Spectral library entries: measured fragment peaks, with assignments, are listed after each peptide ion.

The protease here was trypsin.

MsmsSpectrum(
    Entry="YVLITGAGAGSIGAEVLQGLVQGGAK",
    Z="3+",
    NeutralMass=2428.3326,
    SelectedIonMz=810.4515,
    peaks=[
    (102.055,11.2,"imm(E)"),
    (120.081,23.7),
    (129.089,19.1),
    (136.075,23.3,"imm(Y)"),
    (147.112,11.6,"y1"),
    (183.131,6.8),
    (201.114,18.2),
    (215.138,7.3,"IT internal"),
    (229.117,12.2,"EV internal"),
    (235.144,25.1,"a2"),
    (242.138,10.3),
    (258.108,10.3,"GAE internal"),
    (263.138,36.4,"b2"),
    (284.126,7.3),
    (332.193,21.9,"y4"),
    (369.220,6.7),
    (376.224,33.3,"b3"),
    (443.224,12.6,"y5-NH3"),
    (460.255,27.5,"y5"),
    (489.306,8.6,"b4"),
    (543.282,8.8),
    (553.475,8.0),
    (559.321,25.8,"y6"),
    (597.304,7.1),
    (625.313,8.4),
    (636.313,5.8),
    (637.457,8.7),
    (643.314,6.8),
    (654.314,14.3),
    (659.348,8.7),
    (672.397,10.0,"y7"),
    (675.297,7.6),
    (682.317,6.0),
    (693.304,8.1),
    (703.300,7.5),
    (711.384,8.2),
    (721.297,11.2),
    (729.427,100.0,"y8"),
    (746.342,10.0),
    (774.332,6.1),
    (777.400,9.4),
    (839.471,6.0),
    (840.460,29.5,"y9-NH3"),
    (846.471,8.6,"b9"),
    (857.482,56.3,"y9"),
    (872.422,9.5),
    (876.462,8.1),
    (926.507,20.8),
    (935.517,5.9),
    (963.496,9.3),
    (970.566,62.2,"y10"),
    (990.523,10.5,"b11"),
    (1025.579,12.4),
    (1025.582,15.9),
    (1069.642,21.7,"y11"),
    (1085.593,7.2,"b12-H2O"),
    (1092.544,12.1),
    (1124.637,11.2,"y25-H2O++"),
    (1160.629,6.9,"b13"),
    (1160.634,11.3),
    (1191.610,10.2),
    (1198.676,16.0,"y12"),
    (1326.735,28.6,"y14"),
    (1360.703,10.0,"b15")
]
)
How sure: 99%